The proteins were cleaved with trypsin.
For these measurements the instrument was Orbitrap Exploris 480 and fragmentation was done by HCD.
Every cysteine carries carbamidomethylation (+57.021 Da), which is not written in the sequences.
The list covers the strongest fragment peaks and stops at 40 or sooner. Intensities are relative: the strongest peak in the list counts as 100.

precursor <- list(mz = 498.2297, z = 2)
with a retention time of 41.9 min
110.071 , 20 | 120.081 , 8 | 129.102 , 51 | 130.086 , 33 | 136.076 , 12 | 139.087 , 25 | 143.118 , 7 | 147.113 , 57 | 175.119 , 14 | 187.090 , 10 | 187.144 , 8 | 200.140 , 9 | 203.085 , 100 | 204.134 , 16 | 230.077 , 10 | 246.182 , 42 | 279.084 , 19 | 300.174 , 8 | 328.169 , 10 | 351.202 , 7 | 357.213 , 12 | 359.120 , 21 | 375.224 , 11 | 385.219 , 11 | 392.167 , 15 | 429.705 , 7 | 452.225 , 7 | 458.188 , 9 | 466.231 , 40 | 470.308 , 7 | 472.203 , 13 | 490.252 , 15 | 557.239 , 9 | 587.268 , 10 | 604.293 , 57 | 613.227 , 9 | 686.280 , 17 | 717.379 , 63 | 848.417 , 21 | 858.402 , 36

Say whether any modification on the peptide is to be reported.
Yes, list oxidation on M1.

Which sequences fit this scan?
M[+15.9949]MINDEVK
Chance of being right: 0.98

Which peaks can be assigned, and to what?
y6 (717.379), y5 (604.293), y1 (147.113), y1-H2O (129.102), y2 (246.182), parent-CH4SO++ (466.231), y1-NH3 (130.086), internal-NDE (359.120), y7 (848.417), b2 (279.084), b6-CH4SO (686.280), y4 (490.252), b3 (392.167), internal-INDE (472.203), y3-H2O (357.213), y3 (375.224), b3-CH4SO (328.169), y5-NH3 (587.268), internal-ND (230.077), internal-NDEV (458.188), b5-CH4SO (557.239)

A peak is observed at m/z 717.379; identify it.
The peak at m/z 717.379 is the ion y6, which here means the last 6 residues (INDEVK), charge 1+.

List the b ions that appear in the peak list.
b2 and b3.

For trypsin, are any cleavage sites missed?
There are none.

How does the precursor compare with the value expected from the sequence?
Taking 498.2305 as the calculated m/z, the error equals -1.5 ppm.